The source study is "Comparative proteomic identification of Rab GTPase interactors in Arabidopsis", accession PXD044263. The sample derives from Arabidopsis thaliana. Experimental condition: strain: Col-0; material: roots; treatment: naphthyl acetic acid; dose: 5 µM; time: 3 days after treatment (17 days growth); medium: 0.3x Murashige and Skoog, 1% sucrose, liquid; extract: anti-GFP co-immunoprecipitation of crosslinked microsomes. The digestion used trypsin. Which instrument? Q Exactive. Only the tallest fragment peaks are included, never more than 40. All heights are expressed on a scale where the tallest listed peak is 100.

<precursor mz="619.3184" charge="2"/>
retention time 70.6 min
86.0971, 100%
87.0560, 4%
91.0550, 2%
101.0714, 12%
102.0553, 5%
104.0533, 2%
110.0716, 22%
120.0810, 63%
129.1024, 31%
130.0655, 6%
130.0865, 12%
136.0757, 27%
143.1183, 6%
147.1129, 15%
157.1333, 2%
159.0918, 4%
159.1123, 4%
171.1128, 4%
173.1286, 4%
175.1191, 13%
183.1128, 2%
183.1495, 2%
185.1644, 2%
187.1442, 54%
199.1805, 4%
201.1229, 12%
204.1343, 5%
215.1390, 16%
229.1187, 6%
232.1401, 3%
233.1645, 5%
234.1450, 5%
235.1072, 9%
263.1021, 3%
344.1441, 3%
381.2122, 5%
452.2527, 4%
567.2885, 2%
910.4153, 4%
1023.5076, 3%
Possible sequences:
1. TLIDDLDAFSK (0.99)
Monoisotopic mass: 1236.6238 Da; Precursor error: -1.2 ppm; Bonds covered: 6 of 10; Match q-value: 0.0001
Peak annotations: y1 +K (147.1129); y2 +S (234.1450); y3 +F (381.2122); y4 +A (452.2527); y8 (910.4153); y9 +I (1023.5076); b2 +TL (215.1390); y1-H2O (129.1024); y1-NH3 (130.0865); a2 (187.1442); int ID-CO (201.1229); int ID (229.1187); int FS (235.1072); int IDD (344.1441); L/I immonium (86.0971); F immonium (120.0810)